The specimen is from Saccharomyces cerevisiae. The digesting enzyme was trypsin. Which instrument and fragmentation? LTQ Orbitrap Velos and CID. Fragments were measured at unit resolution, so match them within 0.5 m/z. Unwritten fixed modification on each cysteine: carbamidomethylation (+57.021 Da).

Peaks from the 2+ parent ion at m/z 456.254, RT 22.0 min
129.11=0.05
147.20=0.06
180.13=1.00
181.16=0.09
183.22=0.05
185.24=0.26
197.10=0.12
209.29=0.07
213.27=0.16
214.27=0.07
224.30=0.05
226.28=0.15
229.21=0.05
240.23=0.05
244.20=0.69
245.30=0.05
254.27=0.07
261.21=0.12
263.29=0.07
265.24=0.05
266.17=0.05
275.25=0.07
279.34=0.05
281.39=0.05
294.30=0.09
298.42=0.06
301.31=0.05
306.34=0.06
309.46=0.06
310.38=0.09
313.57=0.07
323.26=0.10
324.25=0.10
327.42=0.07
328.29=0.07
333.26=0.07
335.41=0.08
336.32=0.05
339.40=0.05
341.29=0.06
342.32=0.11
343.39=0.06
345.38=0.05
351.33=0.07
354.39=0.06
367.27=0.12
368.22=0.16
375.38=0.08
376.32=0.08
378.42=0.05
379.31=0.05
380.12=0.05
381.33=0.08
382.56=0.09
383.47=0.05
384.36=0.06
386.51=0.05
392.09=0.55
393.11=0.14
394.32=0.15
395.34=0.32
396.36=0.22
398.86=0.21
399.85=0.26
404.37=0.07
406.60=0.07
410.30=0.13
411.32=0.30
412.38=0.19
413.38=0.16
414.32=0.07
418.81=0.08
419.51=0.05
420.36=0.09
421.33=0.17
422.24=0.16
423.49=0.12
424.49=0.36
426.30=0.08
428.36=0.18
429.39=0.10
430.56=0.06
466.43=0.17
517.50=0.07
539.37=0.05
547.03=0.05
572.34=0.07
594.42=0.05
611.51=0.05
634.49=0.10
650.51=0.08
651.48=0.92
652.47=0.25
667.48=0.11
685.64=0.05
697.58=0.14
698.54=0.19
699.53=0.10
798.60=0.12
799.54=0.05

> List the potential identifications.
- IM[+15.9949]GQAPIR[+10.0083] - secure, 99%

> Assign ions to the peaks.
[(185.24, "y1"), (261.21, "b2"), (298.42, "y2"), (395.34, "y3"), (399.85, "y7(2+)"), (428.36, "b4-H2O"), (466.43, "y4"), (594.42, "y5"), (634.49, "y6-NH3"), (651.48, "y6"), (652.47, "y6+i"), (798.60, "y7"), (799.54, "y7+i")]

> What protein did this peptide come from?
Protein RCR2 (RCR2, Q03446), residues 67 to 74.